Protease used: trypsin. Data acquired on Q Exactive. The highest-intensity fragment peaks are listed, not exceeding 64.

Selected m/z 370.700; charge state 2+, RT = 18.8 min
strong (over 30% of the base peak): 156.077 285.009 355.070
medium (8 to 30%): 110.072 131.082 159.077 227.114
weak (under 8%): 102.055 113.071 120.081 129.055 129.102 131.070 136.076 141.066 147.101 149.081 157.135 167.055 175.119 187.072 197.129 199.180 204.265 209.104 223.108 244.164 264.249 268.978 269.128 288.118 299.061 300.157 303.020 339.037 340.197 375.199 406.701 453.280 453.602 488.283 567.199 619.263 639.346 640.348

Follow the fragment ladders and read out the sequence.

With a charge of 2+, the precursor at m/z 370.700 amounts to 739.385 Da as a neutral molecule.

From a start of water plus a proton (19.018), the y ions read from the C-terminal end:
y1 156.077: +137.059 = H
y2 227.114: +71.037 = A
y3 340.197: +113.083 = L/I
y4 453.280: +113.083 = L/I
y(n) 639.346: +186.066 = a gap that could be W, or A + D, or E + G
From the last y ion to the whole peptide (MH+): 101.05 = T

b series from the N-terminal end, starting value H+ (1.007):
b2 159.077: +158.070 = a gap that could be A + S, or G + T
b3 288.118: +129.041 = E

Joining the ladders at b 159.077 and y 639.346: 57.02 = G

This spectrum was matched to TGELIAH, which has a computed mass of 739.386 Da. The ladders do not distinguish L from I.

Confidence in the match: almost certain
Assigned peaks: 102.055 imm. E, 110.072 imm. H, 131.082 a2+, 141.066 b2-H2O+, 156.077 y1+, 159.077 b2+, 209.104 y2-H2O+, 227.114 y2+, 288.118 b3+, 300.157 GEL internal, 340.197 y3+, 453.280 y4+, 639.346 y6+